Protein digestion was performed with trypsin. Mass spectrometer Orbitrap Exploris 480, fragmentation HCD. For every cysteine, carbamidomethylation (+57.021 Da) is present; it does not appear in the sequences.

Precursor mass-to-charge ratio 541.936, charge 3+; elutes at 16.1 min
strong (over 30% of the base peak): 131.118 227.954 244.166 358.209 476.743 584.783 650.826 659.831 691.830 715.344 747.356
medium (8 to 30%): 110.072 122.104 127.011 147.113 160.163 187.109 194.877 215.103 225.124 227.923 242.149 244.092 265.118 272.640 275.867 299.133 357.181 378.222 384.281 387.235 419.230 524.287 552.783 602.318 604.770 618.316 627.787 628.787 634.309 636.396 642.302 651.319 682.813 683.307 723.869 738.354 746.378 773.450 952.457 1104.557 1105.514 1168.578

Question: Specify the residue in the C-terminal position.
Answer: Lysine [K].

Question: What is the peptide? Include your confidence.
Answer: LQDVTDDHIRM[Oxidation]HK
Conf.: 0.99

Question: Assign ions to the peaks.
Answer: 110.072 Imm-H; 147.113 y1; 225.124 b2-NH3; 242.149 b2; 357.181 b3; 419.230 y6^2; 476.743 y7^2; 552.783 y9-CH4SO^2; 584.783 y9^2; 602.318 y10-CH4SO^2; 634.309 y10^2; 636.396 y5-CH4SO; 659.831 y11-CH4SO^2; 691.830 y11^2; 773.450 y6-CH4SO; 1104.557 y9-CH4SO